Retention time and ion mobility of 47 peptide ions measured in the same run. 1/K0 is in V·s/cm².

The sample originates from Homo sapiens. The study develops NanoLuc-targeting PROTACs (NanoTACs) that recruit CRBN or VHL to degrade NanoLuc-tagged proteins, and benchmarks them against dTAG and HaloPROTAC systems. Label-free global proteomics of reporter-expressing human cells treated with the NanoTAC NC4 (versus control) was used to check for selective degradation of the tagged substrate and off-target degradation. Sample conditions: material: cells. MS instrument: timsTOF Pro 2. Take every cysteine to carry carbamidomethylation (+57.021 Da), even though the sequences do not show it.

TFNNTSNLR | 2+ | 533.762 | 37.0 min | 0.816
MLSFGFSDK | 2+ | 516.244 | 77.7 min | 0.832
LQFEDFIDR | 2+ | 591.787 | 90.2 min | 0.885
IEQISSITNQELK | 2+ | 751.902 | 68.1 min | 0.989
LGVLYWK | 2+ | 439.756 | 78.0 min | 0.760
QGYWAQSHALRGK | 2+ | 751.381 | 93.0 min | 0.987
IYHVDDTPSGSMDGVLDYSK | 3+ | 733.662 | 79.8 min | 0.876
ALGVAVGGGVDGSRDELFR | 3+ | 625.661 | 78.5 min | 0.864
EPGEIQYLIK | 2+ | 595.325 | 74.6 min | 0.854
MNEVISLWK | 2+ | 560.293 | 84.9 min | 0.865
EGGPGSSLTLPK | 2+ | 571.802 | 43.5 min | 0.838
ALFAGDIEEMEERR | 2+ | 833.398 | 78.0 min | 1.088
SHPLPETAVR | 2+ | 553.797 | 35.8 min | 0.851
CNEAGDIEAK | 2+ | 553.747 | 32.5 min | 0.848
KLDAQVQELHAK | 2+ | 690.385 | 38.3 min | 0.968
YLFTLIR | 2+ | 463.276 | 89.1 min | 0.813
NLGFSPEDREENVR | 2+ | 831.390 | 52.2 min | 1.040
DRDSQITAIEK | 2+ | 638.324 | 40.8 min | 0.901
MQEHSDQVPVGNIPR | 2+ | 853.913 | 50.7 min | 1.057
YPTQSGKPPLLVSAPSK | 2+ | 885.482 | 58.6 min | 1.074
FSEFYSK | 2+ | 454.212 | 48.2 min | 0.785
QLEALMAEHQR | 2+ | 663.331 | 46.5 min | 0.965
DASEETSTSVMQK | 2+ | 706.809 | 40.9 min | 0.926
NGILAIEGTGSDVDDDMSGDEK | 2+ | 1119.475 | 83.4 min | 1.162
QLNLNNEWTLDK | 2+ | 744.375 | 79.9 min | 0.976
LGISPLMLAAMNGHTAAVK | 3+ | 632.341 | 92.2 min | 0.899
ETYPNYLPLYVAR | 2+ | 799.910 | 92.5 min | 1.038
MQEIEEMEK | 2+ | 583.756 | 48.2 min | 0.886
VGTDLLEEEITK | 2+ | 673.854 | 80.0 min | 0.928
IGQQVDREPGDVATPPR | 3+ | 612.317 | 47.4 min | 0.816
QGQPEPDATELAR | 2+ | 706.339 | 48.0 min | 0.927
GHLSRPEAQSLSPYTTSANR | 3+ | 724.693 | 47.8 min | 0.874
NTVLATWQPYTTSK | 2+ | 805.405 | 77.1 min | 0.996
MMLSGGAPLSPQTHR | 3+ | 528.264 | 56.5 min | 0.830
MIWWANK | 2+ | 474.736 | 73.0 min | 0.754
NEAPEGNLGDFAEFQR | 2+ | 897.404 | 83.2 min | 1.070
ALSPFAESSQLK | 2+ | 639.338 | 66.5 min | 0.927
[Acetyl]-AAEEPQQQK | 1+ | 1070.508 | 33.6 min | 1.448
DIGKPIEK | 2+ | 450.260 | 15.1 min | 0.769
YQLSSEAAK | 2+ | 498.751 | 36.9 min | 0.826
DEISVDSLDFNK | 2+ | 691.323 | 83.3 min | 0.936
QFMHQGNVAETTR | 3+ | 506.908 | 38.8 min | 0.767
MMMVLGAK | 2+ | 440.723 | 59.8 min | 0.775
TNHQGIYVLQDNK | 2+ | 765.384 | 46.0 min | 0.970
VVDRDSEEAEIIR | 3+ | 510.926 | 47.9 min | 0.777
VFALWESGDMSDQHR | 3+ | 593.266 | 78.5 min | 0.826
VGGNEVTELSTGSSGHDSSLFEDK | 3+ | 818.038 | 71.6 min | 0.936